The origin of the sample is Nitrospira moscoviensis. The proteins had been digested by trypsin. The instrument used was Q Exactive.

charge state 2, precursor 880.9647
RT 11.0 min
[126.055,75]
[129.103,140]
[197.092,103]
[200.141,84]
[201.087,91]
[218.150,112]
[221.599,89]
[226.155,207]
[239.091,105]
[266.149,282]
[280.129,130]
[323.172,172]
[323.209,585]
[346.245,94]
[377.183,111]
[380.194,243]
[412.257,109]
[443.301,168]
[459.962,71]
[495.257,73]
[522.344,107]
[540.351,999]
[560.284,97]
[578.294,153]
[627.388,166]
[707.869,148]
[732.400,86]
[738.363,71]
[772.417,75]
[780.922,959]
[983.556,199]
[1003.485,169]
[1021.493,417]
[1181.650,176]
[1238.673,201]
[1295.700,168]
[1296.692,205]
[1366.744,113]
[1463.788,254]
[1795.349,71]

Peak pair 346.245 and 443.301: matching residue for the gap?
The gap amounts to 97.056; the matching residue is proline (P) at residue mass 97.053.

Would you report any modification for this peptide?
None.

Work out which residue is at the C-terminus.
It is lysine (K).

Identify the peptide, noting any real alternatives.
  EAPPAGGPTPTSASPPKAK, probability 0.99

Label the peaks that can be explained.
129.103 y1-18; 200.141 y2-18; 201.087 b2; 218.150 y2; 226.155 internal PK; 266.149 internal APP; 280.129 b3-18; 323.172 internal PPAG; 323.209 internal PPK; 346.245 y3; 377.183 b4-18; 380.194 internal PPAGG; 443.301 y4; 540.351 y5; 627.388 y6; 732.400 y16^2; 772.417 y17-17^2; 780.922 y17^2; 983.556 y10; 1181.650 y12; 1238.673 y13; 1295.700 y14; 1366.744 y15; 1463.788 y16

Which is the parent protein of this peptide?
Outer membrane protein beta-barrel domain-containing protein (NITMOv2_4554, A0A0K2GJ06), residues 27 to 45.

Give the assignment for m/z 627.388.
Identity of m/z 627.388: y6 - the last 6 residues (SPPKAK), charge 1+.

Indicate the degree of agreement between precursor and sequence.
Calc. m/z 880.9625, error +2.5 ppm.